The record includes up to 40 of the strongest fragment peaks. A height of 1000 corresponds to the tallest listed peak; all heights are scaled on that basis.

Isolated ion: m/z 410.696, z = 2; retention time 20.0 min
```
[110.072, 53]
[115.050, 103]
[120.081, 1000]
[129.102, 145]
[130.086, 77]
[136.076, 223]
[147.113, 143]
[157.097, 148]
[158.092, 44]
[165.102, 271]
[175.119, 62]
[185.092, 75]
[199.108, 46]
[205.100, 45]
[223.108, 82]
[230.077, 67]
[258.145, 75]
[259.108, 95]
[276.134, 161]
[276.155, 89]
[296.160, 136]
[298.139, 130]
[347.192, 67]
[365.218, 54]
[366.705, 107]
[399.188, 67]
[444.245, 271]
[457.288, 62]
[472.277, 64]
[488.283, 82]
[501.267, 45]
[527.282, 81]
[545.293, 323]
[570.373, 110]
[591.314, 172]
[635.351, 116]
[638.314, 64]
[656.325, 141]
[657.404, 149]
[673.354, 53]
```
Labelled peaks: 147.113 (y1 +K); 365.218 (y3 +AF); 591.314 (y5 +PE); 296.160 (y5^2+); 115.050 (b2 +GG); 230.077 (b3 +D); 129.102 (y1-H2O); 130.086 (y1-NH3); 298.139 (int(PEA)); 120.081 (Imm-F)
Potential peptides:
1. GGDPEAFK (95%)
Elemental formula: C36H53N9O13
Monoisotopic mass: 819.3763 Da
Taxon: Phaffia rhodozyma
Precursor neutral mass: 819.377 Da
Stretches of unproven order: P4-E5, A6-F7

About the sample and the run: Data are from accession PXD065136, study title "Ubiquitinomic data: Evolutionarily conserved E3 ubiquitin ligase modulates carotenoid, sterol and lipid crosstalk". Organism: Phaffia rhodozyma. The study asks how the E3 ubiquitin ligase PTR1 regulates carotenoid, sterol and lipid metabolism in the astaxanthin-producing yeast Xanthophyllomyces dendrorhous. Ubiquitinated peptides from wild-type strain CBS 6938 cells were compared with those from a PTR1-disrupted mutant. Sample details: strain: CBS 6938; genotype: wild type; material: cells; time: 12 h culture; extract: K-ε-GG ubiquitin remnant peptide enrichment. The peptides come from proteins digested with trypsin. Fragment spectra were generated by HCD and measured on Q Exactive HF-X.